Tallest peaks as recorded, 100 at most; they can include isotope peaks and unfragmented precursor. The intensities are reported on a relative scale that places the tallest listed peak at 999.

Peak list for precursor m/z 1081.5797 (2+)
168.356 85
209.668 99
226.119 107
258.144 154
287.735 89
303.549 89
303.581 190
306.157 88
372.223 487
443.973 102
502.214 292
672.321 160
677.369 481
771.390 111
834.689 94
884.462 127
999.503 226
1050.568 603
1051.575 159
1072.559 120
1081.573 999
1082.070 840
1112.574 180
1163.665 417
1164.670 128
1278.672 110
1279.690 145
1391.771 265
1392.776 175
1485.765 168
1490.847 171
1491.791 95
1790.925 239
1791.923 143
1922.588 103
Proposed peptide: KEEDGIVLDLPLYPAHPQK
Confidence: high
Mods: none
Intensity explained: 86%
Protein: Phenazine biosynthesis-like domain-containing protein (PBLD, Q2HJF4)
Location: 114-132
Marked peaks:
m/z 226.119: PQ internal
m/z 258.144: b2
m/z 306.157: PAH internal
m/z 372.223: y3
m/z 502.214: b4
m/z 672.321: b6
m/z 677.369: y6
m/z 771.390: b7
m/z 884.462: b8
m/z 999.503: b9
m/z 1050.568: y9
m/z 1051.575: y9 13C
m/z 1072.559: prec-H2O²⁺
m/z 1081.573: prec²⁺
m/z 1082.070: prec²⁺ 13C
m/z 1112.574: b10
m/z 1163.665: y10
m/z 1164.670: y10 13C
m/z 1278.672: y11
m/z 1391.771: y12
m/z 1392.776: y12 13C
m/z 1485.765: b13
m/z 1490.847: y13
m/z 1790.925: b16
m/z 1791.923: b16 13C

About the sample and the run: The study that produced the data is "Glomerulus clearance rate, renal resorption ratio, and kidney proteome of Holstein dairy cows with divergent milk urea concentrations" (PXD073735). Sample from Bos taurus. The sample: strain: German Holstein; material: kidney cortex and medulla; medium: total mixed ration, 15% crude protein. Digestion protease: trypsin. Data were collected on Q Exactive HF.